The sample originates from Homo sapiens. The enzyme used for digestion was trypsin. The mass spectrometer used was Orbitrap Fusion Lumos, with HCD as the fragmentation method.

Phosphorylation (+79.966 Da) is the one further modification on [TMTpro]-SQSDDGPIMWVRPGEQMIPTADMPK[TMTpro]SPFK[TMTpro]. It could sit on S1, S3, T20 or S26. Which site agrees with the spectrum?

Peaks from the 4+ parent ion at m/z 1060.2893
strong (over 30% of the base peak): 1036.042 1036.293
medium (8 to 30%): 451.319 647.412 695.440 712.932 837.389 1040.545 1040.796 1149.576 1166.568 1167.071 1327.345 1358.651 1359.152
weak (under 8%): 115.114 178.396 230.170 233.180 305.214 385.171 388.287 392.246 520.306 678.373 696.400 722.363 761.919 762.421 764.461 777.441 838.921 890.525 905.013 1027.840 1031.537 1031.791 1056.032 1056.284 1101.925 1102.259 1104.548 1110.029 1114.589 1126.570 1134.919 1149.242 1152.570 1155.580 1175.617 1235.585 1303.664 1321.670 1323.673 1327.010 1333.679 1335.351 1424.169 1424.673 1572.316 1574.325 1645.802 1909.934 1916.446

The position is S26, as in [TMTpro]-SQSDDGPIMWVRPGEQMIPTADMPK[TMTpro]S[Phospho]PFK[TMTpro]. Placement on S26 fits y6²⁺ at 696.400, b22²⁺ at 1358.651 and b23²⁺ at 1424.169; placement on T20 does not. What is seen for b5 at 837.389, b18²⁺ at 1166.568 and b22²⁺ at 1358.651 fits S26 and does not fit S3. A fit to b5 at 837.389, b18²⁺ at 1166.568 and b22²⁺ at 1358.651 is obtained with S26 and not with S1.

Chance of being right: 0.99
Ions assigned: y3 at 695.440; b22²⁺ 13C at 1359.152; b5 at 837.389; b18²⁺ 13C at 1167.071; y1 at 451.319; y7-H3PO4²⁺ at 712.932; b18²⁺ at 1166.568; b22²⁺ at 1358.651; y6-H3PO4²⁺ at 647.412; b23²⁺ 13C at 1424.673; b17²⁺ at 1110.029; b4 at 722.363; y4-H3PO4 at 764.461; whole tag at 305.214; y11-H3PO4²⁺ at 905.013; precursor-NH3⁴⁺ 13C at 1056.284; y7²⁺ 13C at 762.421; y6²⁺ at 696.400; precursor-NH3⁴⁺ at 1056.032; b12²⁺ at 838.921; internal PTAD at 385.171; b1 at 392.246; b23²⁺ at 1424.169; y7²⁺ at 761.919; b2 at 520.306; b9 at 1235.585; b8 at 1104.548